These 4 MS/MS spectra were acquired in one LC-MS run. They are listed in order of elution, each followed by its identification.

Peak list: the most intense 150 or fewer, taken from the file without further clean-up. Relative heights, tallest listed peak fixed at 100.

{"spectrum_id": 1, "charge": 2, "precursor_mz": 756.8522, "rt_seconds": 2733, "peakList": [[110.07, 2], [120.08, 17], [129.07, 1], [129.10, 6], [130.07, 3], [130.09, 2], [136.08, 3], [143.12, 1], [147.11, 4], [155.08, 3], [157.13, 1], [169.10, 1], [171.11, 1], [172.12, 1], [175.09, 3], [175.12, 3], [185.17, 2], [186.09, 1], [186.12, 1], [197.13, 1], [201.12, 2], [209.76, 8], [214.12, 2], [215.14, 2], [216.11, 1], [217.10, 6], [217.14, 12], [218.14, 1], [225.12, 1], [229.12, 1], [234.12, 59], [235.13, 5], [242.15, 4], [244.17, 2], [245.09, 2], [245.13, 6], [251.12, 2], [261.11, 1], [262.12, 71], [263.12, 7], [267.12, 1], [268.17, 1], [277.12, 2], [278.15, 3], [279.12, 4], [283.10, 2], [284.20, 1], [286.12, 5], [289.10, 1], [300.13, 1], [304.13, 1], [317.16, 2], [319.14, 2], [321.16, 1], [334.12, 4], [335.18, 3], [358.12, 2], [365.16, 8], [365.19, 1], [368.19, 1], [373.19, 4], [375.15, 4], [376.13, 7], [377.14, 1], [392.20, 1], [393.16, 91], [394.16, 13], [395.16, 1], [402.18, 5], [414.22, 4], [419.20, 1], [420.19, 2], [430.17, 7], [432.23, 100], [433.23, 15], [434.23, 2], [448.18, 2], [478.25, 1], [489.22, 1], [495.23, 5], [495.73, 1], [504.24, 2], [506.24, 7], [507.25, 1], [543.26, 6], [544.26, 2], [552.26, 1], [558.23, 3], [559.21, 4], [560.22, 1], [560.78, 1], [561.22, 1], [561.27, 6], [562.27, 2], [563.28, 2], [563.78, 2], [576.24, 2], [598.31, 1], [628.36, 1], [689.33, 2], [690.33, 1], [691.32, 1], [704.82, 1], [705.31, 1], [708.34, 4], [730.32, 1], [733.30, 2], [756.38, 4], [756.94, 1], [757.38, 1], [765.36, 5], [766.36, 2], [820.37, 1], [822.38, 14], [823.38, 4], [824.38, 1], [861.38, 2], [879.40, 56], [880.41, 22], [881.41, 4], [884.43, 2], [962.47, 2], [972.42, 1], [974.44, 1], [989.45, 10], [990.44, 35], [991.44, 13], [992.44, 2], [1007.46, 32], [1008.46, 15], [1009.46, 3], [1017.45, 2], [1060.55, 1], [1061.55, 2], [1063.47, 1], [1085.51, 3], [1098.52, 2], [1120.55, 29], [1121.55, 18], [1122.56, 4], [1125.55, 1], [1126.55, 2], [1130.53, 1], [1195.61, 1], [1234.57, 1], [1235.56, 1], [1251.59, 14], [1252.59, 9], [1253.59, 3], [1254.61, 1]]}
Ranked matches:
- NFMIQGGGFEPGMK | 0.99
Formula: C67H101N17O19S2 | Monoisotopic mass: 1511.6901 Da | Error: -0.2 ppm | Share of listed intensity explained: 86% | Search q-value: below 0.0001 | Protein match: Peptidyl-prolyl cis-trans isomerase (ppiB, Q0KCB2)
Ions assigned: 147.11 (y1+), 278.15 (y2+), 335.18 (y3+), 432.23 (y4+), 561.27 (y5+), 708.34 (y6+), 765.36 (y7+), 822.38 (y8+), 879.40 (y9+), 1007.46 (y10+), 504.24 (y10++), 1120.55 (y11+), 560.78 (y11++), 1251.59 (y12+), 262.12 (b2+), 393.16 (b3+), 506.24 (b4+), 691.32 (b6+), 1235.56 (b12+), 129.10 (y1-H2O+), 130.09 (y1-NH3+), 414.22 (y4-H2O+), 543.26 (y5-H2O+), 989.45 (y10-H2O+), 990.44 (y10-NH3+), 495.23 (y10-H2O++), 552.26 (y11-NH3++), 1234.57 (y12-NH3+), 245.09 (b2-NH3+), 375.15 (b3-H2O+), 376.13 (b3-NH3+), 489.22 (b4-NH3+), 1063.47 (b10-H2O+), 234.12 (a2+), 365.16 (a3+), 478.25 (a4+), 155.08 (int. PG), 186.09 (int. QG), 217.14 (int. MI-CO), 242.15 (int. IQ), 245.13 (int. MI), 251.12 (int. FM-CO), 277.12 (int. FE), 279.12 (int. FM), 286.12 (int. PGM), 319.14 (int. GGGF), 373.19 (int. MIQ), 392.20 (int. FMI), 120.08 (imm(F)), 218.14 (int. MI-CO M+1), 235.13 (a2+ M+1), 263.12 (b2+ M+1), 377.14 (b3-NH3+ M+1), 394.16 (b3+ M+1), 433.23 (y4+ M+1), 434.23 (y4+ M+2), 495.73 (y10-H2O++ M+1), 507.25 (b4+ M+1), 544.26 (y5-H2O+ M+1), 562.27 (y5+ M+1), 766.36 (y7+ M+1), 823.38 (y8+ M+1), 824.38 (y8+ M+2), 880.41 (y9+ M+1), 881.41 (y9+ M+2), 991.44 (y10-NH3+ M+1), 992.44 (y10-NH3+ M+2), 1008.46 (y10+ M+1), 1009.46 (y10+ M+2), 1121.55 (y11+ M+1), 1122.56 (y11+ M+2), 1252.59 (y12+ M+1), 1253.59 (y12+ M+2)

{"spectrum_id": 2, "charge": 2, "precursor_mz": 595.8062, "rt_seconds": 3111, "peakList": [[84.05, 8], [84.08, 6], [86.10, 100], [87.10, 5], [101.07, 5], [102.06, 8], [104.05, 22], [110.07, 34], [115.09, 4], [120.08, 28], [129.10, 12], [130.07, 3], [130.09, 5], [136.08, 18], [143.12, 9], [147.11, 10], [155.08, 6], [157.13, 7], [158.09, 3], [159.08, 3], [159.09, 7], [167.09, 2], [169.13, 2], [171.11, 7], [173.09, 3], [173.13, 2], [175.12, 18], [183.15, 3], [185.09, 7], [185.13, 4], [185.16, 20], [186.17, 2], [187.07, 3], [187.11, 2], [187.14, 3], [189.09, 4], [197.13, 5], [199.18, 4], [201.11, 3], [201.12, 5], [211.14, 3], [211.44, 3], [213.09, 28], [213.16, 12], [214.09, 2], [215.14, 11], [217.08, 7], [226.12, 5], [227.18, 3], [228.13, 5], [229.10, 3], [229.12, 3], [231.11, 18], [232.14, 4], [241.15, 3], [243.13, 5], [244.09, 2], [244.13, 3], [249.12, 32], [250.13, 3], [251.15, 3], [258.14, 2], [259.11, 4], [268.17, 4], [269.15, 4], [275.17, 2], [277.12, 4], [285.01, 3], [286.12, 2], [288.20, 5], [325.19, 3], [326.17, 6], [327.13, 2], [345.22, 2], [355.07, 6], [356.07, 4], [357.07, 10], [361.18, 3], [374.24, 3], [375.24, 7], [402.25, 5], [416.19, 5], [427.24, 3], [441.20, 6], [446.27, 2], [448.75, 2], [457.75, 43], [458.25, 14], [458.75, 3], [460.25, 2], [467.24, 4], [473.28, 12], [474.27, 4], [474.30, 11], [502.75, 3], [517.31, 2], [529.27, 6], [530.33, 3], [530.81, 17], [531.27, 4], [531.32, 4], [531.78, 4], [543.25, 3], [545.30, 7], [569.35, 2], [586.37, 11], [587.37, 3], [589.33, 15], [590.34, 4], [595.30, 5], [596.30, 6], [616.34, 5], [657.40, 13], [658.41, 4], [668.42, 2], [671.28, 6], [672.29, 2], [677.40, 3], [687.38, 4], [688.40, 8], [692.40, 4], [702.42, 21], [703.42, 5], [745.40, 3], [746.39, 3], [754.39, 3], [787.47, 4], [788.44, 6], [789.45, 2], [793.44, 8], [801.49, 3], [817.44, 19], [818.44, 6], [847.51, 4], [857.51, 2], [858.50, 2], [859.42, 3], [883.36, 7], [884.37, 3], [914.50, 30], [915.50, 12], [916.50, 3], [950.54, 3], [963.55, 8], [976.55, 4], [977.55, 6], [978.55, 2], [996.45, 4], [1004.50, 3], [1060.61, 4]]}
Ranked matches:
- EFPDLDVSLR | 0.99
Formula: C53H83N13O18 | Monoisotopic mass: 1189.5979 Da | Error: -0.0 ppm | Share of listed intensity explained: 39% | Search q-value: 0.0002 | Protein match: Transcriptional accessory protein (tex, Q0KBQ7)
Ions assigned: 175.12 (y1+), 288.20 (y2+), 375.24 (y3+), 474.30 (y4+), 589.33 (y5+), 702.42 (y6+), 817.44 (y7+), 914.50 (y8+), 457.75 (y8++), 277.12 (b2+), 158.09 (y1-NH3+), 448.75 (y8-H2O++), 259.11 (b2-H2O+), 102.06 (a1+), 249.12 (a2+), 326.17 (int. PDL), 441.20 (int. PDLD), 84.05 (imm(E-H2O)), 86.10 (imm(L/I)), 120.08 (imm(F)), 87.10 (imm(L/I) M+1), 250.13 (a2+ M+1), 458.25 (y8++ M+1), 458.75 (y8++ M+2), 590.34 (y5+ M+1), 703.42 (y6+ M+1), 818.44 (y7+ M+1), 915.50 (y8+ M+1), 916.50 (y8+ M+2)
Likely co-fragmented peptide: VLEGLFGVVQK, charge 2, m/z 594.85; its peaks: 147.11 (y1+), 213.16 (b2+), 275.17 (y2+), 374.24 (y3+), 530.33 (y5+), 677.40 (y6+), 847.51 (y8+), 976.55 (y9+)

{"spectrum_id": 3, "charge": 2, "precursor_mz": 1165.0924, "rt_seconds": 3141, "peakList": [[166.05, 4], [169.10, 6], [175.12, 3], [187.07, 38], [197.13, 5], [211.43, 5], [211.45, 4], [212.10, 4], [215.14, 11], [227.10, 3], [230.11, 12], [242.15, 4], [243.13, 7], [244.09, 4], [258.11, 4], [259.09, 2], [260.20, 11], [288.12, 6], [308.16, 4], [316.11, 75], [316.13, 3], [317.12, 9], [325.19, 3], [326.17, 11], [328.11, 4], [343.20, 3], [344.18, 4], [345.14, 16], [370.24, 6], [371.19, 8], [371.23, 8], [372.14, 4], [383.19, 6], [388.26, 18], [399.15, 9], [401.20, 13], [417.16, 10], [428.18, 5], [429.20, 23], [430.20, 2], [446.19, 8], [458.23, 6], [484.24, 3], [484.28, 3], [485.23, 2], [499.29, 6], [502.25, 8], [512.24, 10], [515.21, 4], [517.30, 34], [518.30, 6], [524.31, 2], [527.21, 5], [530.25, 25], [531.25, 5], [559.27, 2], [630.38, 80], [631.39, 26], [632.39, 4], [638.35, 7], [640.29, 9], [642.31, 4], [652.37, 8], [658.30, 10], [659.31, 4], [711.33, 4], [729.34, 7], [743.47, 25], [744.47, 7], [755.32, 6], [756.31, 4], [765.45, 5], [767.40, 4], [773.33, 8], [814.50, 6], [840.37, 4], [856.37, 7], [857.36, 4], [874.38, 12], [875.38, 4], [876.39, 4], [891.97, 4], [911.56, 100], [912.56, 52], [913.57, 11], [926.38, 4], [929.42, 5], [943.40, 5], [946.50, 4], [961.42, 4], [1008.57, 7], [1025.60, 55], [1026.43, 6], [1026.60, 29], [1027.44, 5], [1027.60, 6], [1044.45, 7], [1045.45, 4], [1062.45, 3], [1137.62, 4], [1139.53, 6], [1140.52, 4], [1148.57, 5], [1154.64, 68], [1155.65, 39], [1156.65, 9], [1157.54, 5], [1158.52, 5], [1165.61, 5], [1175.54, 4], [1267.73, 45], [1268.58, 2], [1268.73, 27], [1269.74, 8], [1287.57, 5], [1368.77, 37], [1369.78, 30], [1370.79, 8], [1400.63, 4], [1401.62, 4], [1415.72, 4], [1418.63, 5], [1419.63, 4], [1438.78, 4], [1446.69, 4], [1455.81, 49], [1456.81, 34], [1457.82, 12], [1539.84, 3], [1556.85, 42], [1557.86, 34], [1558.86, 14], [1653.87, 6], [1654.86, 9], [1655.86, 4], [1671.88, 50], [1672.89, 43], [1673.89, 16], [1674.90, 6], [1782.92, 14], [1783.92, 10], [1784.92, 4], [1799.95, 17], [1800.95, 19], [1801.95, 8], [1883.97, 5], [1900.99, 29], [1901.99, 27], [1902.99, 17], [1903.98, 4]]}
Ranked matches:
- GEEITQDTSTLENPAILEQLK | 0.99
Formula: C99H165N25O39 | Monoisotopic mass: 2328.1697 Da | Error: +0.3 ppm | Share of listed intensity explained: 91% | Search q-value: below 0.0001 | Protein match: Acetyl-coenzyme A synthetase (acsA, P31638)
Ions assigned: 260.20 (y2+), 388.26 (y3+), 517.30 (y4+), 630.38 (y5+), 743.47 (y6+), 814.50 (y7+), 911.56 (y8+), 1025.60 (y9+), 1154.64 (y10+), 1267.73 (y11+), 1368.77 (y12+), 1455.81 (y13+), 1556.85 (y14+), 1671.88 (y15+), 1799.95 (y16+), 1900.99 (y17+), 187.07 (b2+), 316.11 (b3+), 429.20 (b4+), 530.25 (b5+), 658.30 (b6+), 773.33 (b7+), 874.38 (b8+), 961.42 (b9+), 1175.54 (b11+), 1418.63 (b13+), 370.24 (y3-H2O+), 371.23 (y3-NH3+), 499.29 (y4-H2O+), 1008.57 (y9-NH3+), 1137.62 (y10-NH3+), 1438.78 (y13-NH3+), 1539.84 (y14-NH3+), 1653.87 (y15-H2O+), 1654.86 (y15-NH3+), 1782.92 (y16-NH3+), 891.97 (y16-NH3++), 1883.97 (y17-NH3+), 512.24 (b5-H2O+), 640.29 (b6-H2O+), 755.32 (b7-H2O+), 756.31 (b7-NH3+), 856.37 (b8-H2O+), 857.36 (b8-NH3+), 943.40 (b9-H2O+), 1044.45 (b10-H2O+), 1157.54 (b11-H2O+), 1158.52 (b11-NH3+), 1287.57 (b12-NH3+), 1400.63 (b13-H2O+), 288.12 (a3+), 401.20 (a4+), 502.25 (a5+), 169.10 (int. PA), 197.13 (int. IT-H2O), 212.10 (int. NP), 215.14 (int. IT), 230.11 (int. TQ), 242.15 (int. QL), 243.13 (int. EI), 244.09 (int. QD), 258.11 (int. EQ), 259.09 (int. EE), 325.19 (int. ITQ-H2O), 326.17 (int. EIT-H2O), 343.20 (int. ITQ), 344.18 (int. EIT), 345.14 (int. TQD), 371.19 (int. LEQ), 446.19 (int. TQDT), 458.23 (int. ITQD), 484.28 (int. ILEQ), 524.31 (int. PAILE), 652.37 (int. PAILEQ), 317.12 (b3+ M+1), 430.20 (b4+ M+1), 518.30 (y4+ M+1), 531.25 (b5+ M+1), 631.39 (y5+ M+1), 632.39 (y5+ M+2), 659.31 (b6+ M+1), 744.47 (y6+ M+1), 875.38 (b8+ M+1), 876.39 (b8+ M+2), 912.56 (y8+ M+1), 913.57 (y8+ M+2), 1026.60 (y9+ M+1), 1027.60 (y9+ M+2), 1045.45 (b10-H2O+ M+1), 1155.65 (y10+ M+1), 1156.65 (y10+ M+2), 1268.73 (y11+ M+1), 1269.74 (y11+ M+2), 1369.78 (y12+ M+1), 1370.79 (y12+ M+2), 1401.62 (b13-H2O+ M+1), 1419.63 (b13+ M+1), 1456.81 (y13+ M+1), 1457.82 (y13+ M+2), 1557.86 (y14+ M+1), 1558.86 (y14+ M+2), 1655.86 (y15-NH3+ M+1), 1672.89 (y15+ M+1), 1673.89 (y15+ M+2), 1674.90 (y15+ M+3), 1783.92 (y16-NH3+ M+1), 1784.92 (y16-NH3+ M+2), 1800.95 (y16+ M+1), 1801.95 (y16+ M+2), 1901.99 (y17+ M+1), 1902.99 (y17+ M+2), 1903.98 (y17+ M+3)

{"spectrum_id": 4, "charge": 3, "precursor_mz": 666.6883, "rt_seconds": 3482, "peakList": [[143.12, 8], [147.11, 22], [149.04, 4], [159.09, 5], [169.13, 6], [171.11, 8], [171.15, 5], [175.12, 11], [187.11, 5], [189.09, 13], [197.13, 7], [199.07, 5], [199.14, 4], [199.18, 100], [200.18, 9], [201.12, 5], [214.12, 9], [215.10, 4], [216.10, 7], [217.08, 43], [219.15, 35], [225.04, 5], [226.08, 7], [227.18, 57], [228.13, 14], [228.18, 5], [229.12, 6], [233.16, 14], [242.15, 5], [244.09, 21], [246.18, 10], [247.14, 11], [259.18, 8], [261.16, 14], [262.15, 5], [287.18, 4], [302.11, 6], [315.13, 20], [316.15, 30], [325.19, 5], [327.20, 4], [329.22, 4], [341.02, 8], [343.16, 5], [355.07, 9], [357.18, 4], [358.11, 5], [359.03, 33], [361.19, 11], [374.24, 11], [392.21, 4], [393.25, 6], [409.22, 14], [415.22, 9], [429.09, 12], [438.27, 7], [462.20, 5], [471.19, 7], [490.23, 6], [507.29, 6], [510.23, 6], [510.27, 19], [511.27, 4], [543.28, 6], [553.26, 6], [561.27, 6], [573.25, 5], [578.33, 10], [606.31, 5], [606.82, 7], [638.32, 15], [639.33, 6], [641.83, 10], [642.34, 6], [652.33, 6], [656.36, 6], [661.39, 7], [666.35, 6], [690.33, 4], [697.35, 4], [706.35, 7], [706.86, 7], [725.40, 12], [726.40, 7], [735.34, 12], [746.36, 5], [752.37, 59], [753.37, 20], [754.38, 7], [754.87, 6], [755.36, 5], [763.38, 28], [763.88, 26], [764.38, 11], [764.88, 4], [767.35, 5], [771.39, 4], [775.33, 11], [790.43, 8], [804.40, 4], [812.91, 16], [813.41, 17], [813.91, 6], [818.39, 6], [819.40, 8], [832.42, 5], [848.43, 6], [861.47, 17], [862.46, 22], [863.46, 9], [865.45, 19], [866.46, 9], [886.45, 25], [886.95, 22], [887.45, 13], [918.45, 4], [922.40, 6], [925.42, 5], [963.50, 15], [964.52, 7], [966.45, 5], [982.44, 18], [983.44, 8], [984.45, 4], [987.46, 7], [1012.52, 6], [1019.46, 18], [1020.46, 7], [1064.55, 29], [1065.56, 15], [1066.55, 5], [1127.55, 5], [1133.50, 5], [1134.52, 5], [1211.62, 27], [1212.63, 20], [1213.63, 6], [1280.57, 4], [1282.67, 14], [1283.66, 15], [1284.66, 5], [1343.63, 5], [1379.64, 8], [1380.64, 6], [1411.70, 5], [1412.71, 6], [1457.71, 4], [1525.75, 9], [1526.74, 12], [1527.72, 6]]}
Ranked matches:
- ILFVNEAFTTHFANFVK | 0.99
Formula: C97H140N22O24 | Monoisotopic mass: 1997.0411 Da | Error: +1.0 ppm | Share of listed intensity explained: 44% | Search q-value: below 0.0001 | Protein match: Taurine catabolism dioxygenase (H16_B1533, Q0K104)
Ions assigned: 147.11 (y1+), 246.18 (y2+), 393.25 (y3+), 197.13 (y3++), 507.29 (y4+), 578.33 (y5+), 725.40 (y6+), 862.46 (y7+), 963.50 (y8+), 1064.55 (y9+), 1211.62 (y10+), 606.31 (y10++), 1282.67 (y11+), 641.83 (y11++), 1411.70 (y12+), 706.35 (y12++), 1525.75 (y13+), 763.38 (y13++), 812.91 (y14++), 886.45 (y15++), 227.18 (b2+), 374.24 (b3+), 697.35 (y12-H2O++), 754.87 (y13-NH3++), 804.40 (y14-NH3++), 199.18 (a2+), 315.13 (int. NEA), 343.16 (int. VNE), 361.19 (int. FVN), 462.20 (int. NEAF), 490.23 (int. FVNE), 200.18 (a2+ M+1), 228.18 (b2+ M+1), 606.82 (y10++ M+1), 642.34 (y11++ M+1), 706.86 (y12++ M+1), 726.40 (y6+ M+1), 763.88 (y13++ M+1), 764.38 (y13++ M+2), 764.88 (y13++ M+3), 813.41 (y14++ M+1), 813.91 (y14++ M+2), 863.46 (y7+ M+1), 886.95 (y15++ M+1), 887.45 (y15++ M+2), 1065.56 (y9+ M+1), 1212.63 (y10+ M+1), 1213.63 (y10+ M+2), 1283.66 (y11+ M+1), 1284.66 (y11+ M+2), 1412.71 (y12+ M+1)

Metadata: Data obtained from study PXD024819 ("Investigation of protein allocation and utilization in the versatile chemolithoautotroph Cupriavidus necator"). In terms of species, the sample is from Cupriavidus necator H16. The sample: strain: H16 (DSM 428); genome: GCA_000009285.2; material: whole cells; setting: chemostat steady state; medium: minimal medium, ammonium limitation (fructose carbon source); dilution rate: 0.25 per hour. Protease used: trypsin. Instrument: Q Exactive HF, HCD.